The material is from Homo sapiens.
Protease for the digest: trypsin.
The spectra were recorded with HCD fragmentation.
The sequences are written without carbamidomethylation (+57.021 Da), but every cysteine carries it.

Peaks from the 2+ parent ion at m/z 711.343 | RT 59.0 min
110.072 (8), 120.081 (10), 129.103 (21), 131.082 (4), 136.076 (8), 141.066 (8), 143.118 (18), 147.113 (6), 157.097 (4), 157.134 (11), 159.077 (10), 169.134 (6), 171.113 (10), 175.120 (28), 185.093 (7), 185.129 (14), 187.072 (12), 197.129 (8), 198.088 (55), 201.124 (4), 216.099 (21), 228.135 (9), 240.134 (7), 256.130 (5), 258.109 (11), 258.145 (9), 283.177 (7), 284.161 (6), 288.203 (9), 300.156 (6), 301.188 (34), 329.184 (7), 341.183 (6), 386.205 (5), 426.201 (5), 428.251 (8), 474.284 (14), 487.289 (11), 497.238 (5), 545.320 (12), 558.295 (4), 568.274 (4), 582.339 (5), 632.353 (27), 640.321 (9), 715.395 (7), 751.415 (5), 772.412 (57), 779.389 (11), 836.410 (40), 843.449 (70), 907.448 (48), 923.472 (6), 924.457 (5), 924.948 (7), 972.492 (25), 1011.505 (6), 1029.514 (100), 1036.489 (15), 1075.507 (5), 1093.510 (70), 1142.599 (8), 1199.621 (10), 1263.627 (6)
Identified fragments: 175.12 (y1), 288.20 (y2), 474.28 (y3), 545.32 (y4), 632.35 (y5), 779.39 (y6), 836.41 (y7), 907.45 (y8), 1036.49 (y9), 1093.51 (y10), 1263.63 (y12), 159.08 (b2), 216.10 (b3), 329.18 (b4), 386.21 (b5), 715.40 (y6-CH4SO), 772.41 (y7-CH4SO), 843.45 (y8-CH4SO), 972.49 (y9-CH4SO), 1029.51 (y10-CH4SO), 1075.51 (y10-H2O), 1142.60 (y11-CH4SO), 1199.62 (y12-CH4SO), 141.07 (b2-H2O), 198.09 (b3-H2O), 497.24 (b6-H2O), 568.27 (b7-H2O), 131.08 (a2), 301.19 (a4), 143.12 (internal GL-CO), 171.11 (internal GL), 187.07 (internal GE), 228.14 (internal GLG), 240.13 (internal SGL-H2O), 258.11 (internal GEA), 258.15 (internal SGL), 300.16 (internal LGE)
Best candidate: ASGLGEAGM[Oxidation]SAWLR (99%)
Chemical formula: C60H96N18O20S; Protein's organism: Homo sapiens; Measured neutral mass: 1420.671 Da